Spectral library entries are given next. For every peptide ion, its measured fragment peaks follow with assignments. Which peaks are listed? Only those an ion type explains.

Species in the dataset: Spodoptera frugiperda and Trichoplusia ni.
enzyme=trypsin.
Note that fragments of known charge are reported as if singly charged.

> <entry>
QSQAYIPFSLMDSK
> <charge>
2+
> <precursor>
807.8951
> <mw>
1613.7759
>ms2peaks
mass_to_charge:136.076 | ab:27 | assignment:immonium Y
mass_to_charge:147.112 | ab:20 | assignment:y1
mass_to_charge:188.103 | ab:15 | assignment:a2
mass_to_charge:198.088 | ab:43 | assignment:b2-H2O
mass_to_charge:200.103 | ab:15 | assignment:int(QA)
mass_to_charge:216.097 | ab:43 | assignment:b2
mass_to_charge:217.135 | ab:14 | assignment:int(PF-CO)
mass_to_charge:234.145 | ab:80 | assignment:y2
mass_to_charge:235.107 | ab:12 | assignment:int(AY)
mass_to_charge:245.130 | ab:17 | assignment:int(PF)
mass_to_charge:287.136 | ab:24 | assignment:int(SQA)
mass_to_charge:314.150 | ab:19 | assignment:int(PFS-H2O)
mass_to_charge:326.146 | ab:70 | assignment:b3-H2O
mass_to_charge:327.130 | ab:189 | assignment:b3-NH3
mass_to_charge:332.161 | ab:85 | assignment:int(PFS)
mass_to_charge:344.157 | ab:61 | assignment:b3
mass_to_charge:349.172 | ab:55 | assignment:y3
mass_to_charge:363.167 | ab:27 | assignment:int(QAY)
mass_to_charge:397.185 | ab:59 | assignment:b4-H2O
mass_to_charge:398.168 | ab:258 | assignment:b4-NH3
mass_to_charge:415.194 | ab:25 | assignment:b4
mass_to_charge:445.242 | ab:50 | assignment:int(AYIP)
mass_to_charge:450.202 | ab:13 | assignment:int(SQAY)
mass_to_charge:480.213 | ab:64 | assignment:y4
mass_to_charge:560.249 | ab:86 | assignment:b5-H2O
mass_to_charge:561.236 | ab:65 | assignment:b5-NH3
mass_to_charge:593.299 | ab:19 | assignment:y5
mass_to_charge:673.326 | ab:73 | assignment:b6-H2O
mass_to_charge:680.328 | ab:102 | assignment:y6
mass_to_charge:798.896 | ab:17 | assignment:parent-H2O²⁺
mass_to_charge:799.388 | ab:48 | assignment:parent-NH3²⁺
mass_to_charge:827.395 | ab:42 | assignment:y7
mass_to_charge:906.443 | ab:68 | assignment:y8-H2O
mass_to_charge:924.451 | ab:1000 | assignment:y8
mass_to_charge:1037.535 | ab:202 | assignment:y9
mass_to_charge:1200.602 | ab:85 | assignment:y10
mass_to_charge:1271.630 | ab:99 | assignment:y11
Estimated confidence: 99%

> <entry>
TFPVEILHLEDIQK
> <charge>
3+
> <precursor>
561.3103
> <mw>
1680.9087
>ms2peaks
mass_to_charge:120.081 | ab:70 | assignment:immonium F
mass_to_charge:129.103 | ab:52 | assignment:y1-H2O
mass_to_charge:130.086 | ab:33 | assignment:y1-NH3
mass_to_charge:147.113 | ab:58 | assignment:y1
mass_to_charge:169.134 | ab:181 | assignment:int(PV-CO)
mass_to_charge:197.129 | ab:90 | assignment:int(PV)
mass_to_charge:215.139 | ab:13 | assignment:int(EI-CO)
mass_to_charge:221.129 | ab:854 | assignment:a2
mass_to_charge:229.119 | ab:24 | assignment:int(VE)
mass_to_charge:242.149 | ab:13 | assignment:int(IQ)
mass_to_charge:243.133 | ab:16 | assignment:int(EI)
mass_to_charge:249.124 | ab:109 | assignment:b2
mass_to_charge:251.152 | ab:18 | assignment:int(LH)
mass_to_charge:257.161 | ab:32 | assignment:y2-H2O
mass_to_charge:258.145 | ab:49 | assignment:y2-NH3
mass_to_charge:275.172 | ab:49 | assignment:y2
mass_to_charge:326.171 | ab:188 | assignment:int(PVE)
mass_to_charge:342.203 | ab:14 | assignment:int(VEI)
mass_to_charge:388.255 | ab:65 | assignment:y3
mass_to_charge:439.256 | ab:131 | assignment:int(PVEI)
mass_to_charge:493.276 | ab:15 | assignment:int(EILH)
mass_to_charge:495.220 | ab:26 | assignment:int(HLED)
mass_to_charge:498.280 | ab:28 | assignment:y8²⁺
mass_to_charge:503.284 | ab:39 | assignment:y4
mass_to_charge:552.339 | ab:63 | assignment:int(PVEIL)
mass_to_charge:632.325 | ab:81 | assignment:y5
mass_to_charge:689.398 | ab:100 | assignment:int(PVEILH)
mass_to_charge:745.409 | ab:145 | assignment:y6
mass_to_charge:865.450 | ab:14 | assignment:y7-NH3
mass_to_charge:882.468 | ab:331 | assignment:y7
mass_to_charge:995.553 | ab:185 | assignment:y8
mass_to_charge:1108.639 | ab:55 | assignment:y9
mass_to_charge:1219.661 | ab:100 | assignment:y10-H2O
mass_to_charge:1237.679 | ab:393 | assignment:y10
mass_to_charge:1336.751 | ab:200 | assignment:y11
mass_to_charge:1433.801 | ab:1000 | assignment:y12
Estimated confidence: 99%